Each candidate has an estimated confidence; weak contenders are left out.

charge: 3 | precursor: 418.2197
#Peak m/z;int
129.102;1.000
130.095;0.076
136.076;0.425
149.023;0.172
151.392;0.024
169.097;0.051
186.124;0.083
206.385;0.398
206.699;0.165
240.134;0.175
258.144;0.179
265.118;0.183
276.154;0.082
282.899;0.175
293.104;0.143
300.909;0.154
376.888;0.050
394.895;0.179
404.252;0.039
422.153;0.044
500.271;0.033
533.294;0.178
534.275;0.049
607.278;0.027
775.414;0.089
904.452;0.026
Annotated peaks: 276.15 = y2, 404.25 = y3, 533.29 = y4, 775.41 = y6, 904.45 = y7, 534.28 = y8²⁺, 186.12 = b2, 607.28 = b5, 129.10 = y1-H2O, 258.14 = y2-H2O, 169.10 = b2-NH3, 500.27 = internal EIEK, 136.08 = immonium Y
Peptide: GKYEEIEKEK (prob. 99%)
Calculated monoisotopic mass: 1251.6347 Da; Mass error: +2.1 ppm; Cleavages seen: 7 of 9; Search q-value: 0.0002; Protein match: Toprim domain-containing protein (PF1867, Q8TZW0); Location: 139-148; Taxon: Pyrococcus furiosus; Observed mass: 1251.637 Da; Residues whose order the peaks leave open: G1-K2, E9-K10

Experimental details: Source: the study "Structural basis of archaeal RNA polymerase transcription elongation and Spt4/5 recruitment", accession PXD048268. The biological source of the sample is Pyrococcus furiosus. The sample: strain: HisOnly; material: His-tag affinity eluate from cell lysate; genotype: plasmid expressing 6xHis-tag only; treatment: pulldown bait: His-tag only (control); time: 12 hours growth; medium: half-strength SME with yeast extract, peptone, pyruvate; setting: 95 °C, anaerobic. Cleavage enzyme: trypsin. Note that the instrument was Q Exactive HF.